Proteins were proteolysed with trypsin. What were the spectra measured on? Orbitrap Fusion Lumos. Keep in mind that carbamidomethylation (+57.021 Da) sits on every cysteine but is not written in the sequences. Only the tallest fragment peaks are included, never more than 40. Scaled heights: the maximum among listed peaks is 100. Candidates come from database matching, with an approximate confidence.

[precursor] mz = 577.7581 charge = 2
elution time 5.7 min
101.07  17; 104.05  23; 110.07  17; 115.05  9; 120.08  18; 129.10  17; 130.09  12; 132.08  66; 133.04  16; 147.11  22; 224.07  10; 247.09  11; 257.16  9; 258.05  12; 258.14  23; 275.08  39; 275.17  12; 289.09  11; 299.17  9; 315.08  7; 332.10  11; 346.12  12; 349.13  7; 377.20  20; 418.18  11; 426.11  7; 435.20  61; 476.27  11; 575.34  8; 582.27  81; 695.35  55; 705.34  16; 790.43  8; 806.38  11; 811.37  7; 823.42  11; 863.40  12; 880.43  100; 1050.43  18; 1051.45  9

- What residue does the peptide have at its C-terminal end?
  Lysine, symbol K.

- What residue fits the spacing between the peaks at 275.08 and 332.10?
  The gap equals 57.02 and corresponds to glycine (G), which has a residue mass of 57.02.

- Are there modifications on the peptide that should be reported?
  None to report.

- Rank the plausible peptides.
  NCGQLFCQK 99%

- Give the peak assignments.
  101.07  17 immonium Q; 104.05  23 n/a; 110.07  17 n/a; 115.05  9 n/a; 120.08  18 immonium F; 129.10  17 y1-H2O; 130.09  12 y1-NH3; 132.08  66 n/a; 133.04  16 immonium C(cam); 147.11  22 y1; 224.07  10 n/a; 247.09  11 a2; 257.16  9 y2-H2O; 258.05  12 b2-NH3; 258.14  23 y2-NH3; 275.08  39 b2; 275.17  12 y2; 289.09  11 int CQ; 299.17  9 int GQL; 315.08  7 b3-NH3; 332.10  11 b3; 346.12  12 int CGQ; 349.13  7 n/a; 377.20  20 n/a; 418.18  11 n/a; 426.11  7 n/a; 435.20  61 y3; 476.27  11 n/a; 575.34  8 n/a; 582.27  81 y4; 695.35  55 y5; 705.34  16 n/a; 790.43  8 n/a; 806.38  11 y6-NH3; 811.37  7 n/a; 823.42  11 y6; 863.40  12 y7-NH3; 880.43  100 y7; 1050.43  18 n/a; 1051.45  9 n/a